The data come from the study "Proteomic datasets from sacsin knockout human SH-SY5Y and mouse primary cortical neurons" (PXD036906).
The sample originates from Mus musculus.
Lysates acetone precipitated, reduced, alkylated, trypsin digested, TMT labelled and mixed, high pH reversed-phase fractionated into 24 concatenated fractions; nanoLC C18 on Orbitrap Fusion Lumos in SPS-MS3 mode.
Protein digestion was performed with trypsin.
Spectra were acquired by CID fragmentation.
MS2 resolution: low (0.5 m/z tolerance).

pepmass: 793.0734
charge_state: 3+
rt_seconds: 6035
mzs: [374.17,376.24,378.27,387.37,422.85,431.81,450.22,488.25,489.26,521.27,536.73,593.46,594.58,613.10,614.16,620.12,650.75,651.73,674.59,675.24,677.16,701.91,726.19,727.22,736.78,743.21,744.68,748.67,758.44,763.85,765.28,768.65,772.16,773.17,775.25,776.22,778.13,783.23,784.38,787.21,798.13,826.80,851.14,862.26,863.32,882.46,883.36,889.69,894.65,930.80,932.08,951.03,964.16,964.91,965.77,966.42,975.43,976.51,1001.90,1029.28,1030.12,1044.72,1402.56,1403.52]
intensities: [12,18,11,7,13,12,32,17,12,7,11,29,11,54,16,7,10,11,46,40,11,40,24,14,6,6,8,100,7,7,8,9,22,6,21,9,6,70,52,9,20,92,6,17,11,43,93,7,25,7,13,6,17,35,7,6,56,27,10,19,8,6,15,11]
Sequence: [TMT6plex]-QSGSTTALPLYFVGLYC[Carbamidomethyl]DR
Match probability: 99%
Modified residues: a TMT 6/10/11-plex tag on the N-terminus and carbamidomethylation on C17
Molecular formula: C104[13C]4H166N25[15N]O32S
Precursor mass error: -0.1 ppm
Backbone bonds with an ion: 12 of 18
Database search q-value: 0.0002
Source protein: Large ribosomal subunit protein mL44 (Mrpl44, Q9CY73)
Protein positions: 260-278
Observed mass: 2376.198 Da
Residues the ladder does not order: Q1-S4, T5-A7, D18-R19
Annotation: b12++ = 748.67 | b15++ = 883.36 | b14++ = 826.80 | y6 = 783.23 | b8 = 975.43 | y4 = 613.10 | b11++ = 674.59 | y7 = 882.46 | y11++ = 701.91 | b16++ = 964.91 | y3 = 450.22 | b10++ = 593.46 | b8 isotope = 976.51 | y15++ = 894.65 | y5 = 726.19 | b13++ = 798.13 | y8 = 1029.28 | b8++ = 488.25 | b7 = 862.26 | y4 isotope = 614.16 | y11 = 1402.56 | y5 isotope = 727.22 | b7++ = 431.81 | b9++ = 536.73 | b7 isotope = 863.32 | y11 isotope = 1403.52 | y18-NH3++ or y18-H2O++ = 1001.90 | prec-H2O+++ = 787.21 | y6-H2O = 765.28 | y8 isotope = 1030.12 | y12++ = 758.44 | b17++ = 1044.72